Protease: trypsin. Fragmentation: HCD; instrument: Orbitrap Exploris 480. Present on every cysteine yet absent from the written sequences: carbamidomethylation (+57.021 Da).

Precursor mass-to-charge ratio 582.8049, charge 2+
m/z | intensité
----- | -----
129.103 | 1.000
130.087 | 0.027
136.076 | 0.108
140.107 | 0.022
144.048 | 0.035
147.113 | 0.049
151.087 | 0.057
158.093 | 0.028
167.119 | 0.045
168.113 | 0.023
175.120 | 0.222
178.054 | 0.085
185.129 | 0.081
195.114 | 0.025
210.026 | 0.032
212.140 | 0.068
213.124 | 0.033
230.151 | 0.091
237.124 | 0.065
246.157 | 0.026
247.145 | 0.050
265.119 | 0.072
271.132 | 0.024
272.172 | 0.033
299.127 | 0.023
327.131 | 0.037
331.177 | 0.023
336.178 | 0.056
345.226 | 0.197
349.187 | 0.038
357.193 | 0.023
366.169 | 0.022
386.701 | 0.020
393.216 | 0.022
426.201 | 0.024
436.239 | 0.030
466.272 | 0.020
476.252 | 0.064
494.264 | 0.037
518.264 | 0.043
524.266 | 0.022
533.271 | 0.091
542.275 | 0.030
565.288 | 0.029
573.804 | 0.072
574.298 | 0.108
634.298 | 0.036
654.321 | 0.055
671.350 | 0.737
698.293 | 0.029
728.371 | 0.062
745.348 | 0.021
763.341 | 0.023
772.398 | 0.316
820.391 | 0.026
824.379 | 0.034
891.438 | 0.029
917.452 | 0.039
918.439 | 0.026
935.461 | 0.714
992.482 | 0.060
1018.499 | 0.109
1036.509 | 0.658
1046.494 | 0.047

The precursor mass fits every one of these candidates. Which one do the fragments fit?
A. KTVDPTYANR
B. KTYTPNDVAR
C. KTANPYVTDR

B, namely KTYTPNDVAR.

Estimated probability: 99%
Explained peaks: 136.076 imm Y; 158.093 y1-NH3; 175.120 y1; 212.140 b2-H2O; 213.124 b2-NH3; 230.151 b2; 237.124 internal TY-CO; 246.157 y2; 265.119 internal TY; 327.131 internal PND; 336.178 y6 2+; 345.226 y3; 366.169 internal TYT; 386.701 y7 2+; 393.216 b3; 426.201 internal PNDV; 476.252 b4-H2O; 494.264 b4; 573.804 parent-H2O 2+; 574.298 y5; 654.321 y6-NH3; 671.350 y6; 772.398 y7; 820.391 b7; 917.452 y8-H2O; 918.439 y8-NH3; 935.461 y8; 1018.499 y9-H2O; 1036.509 y9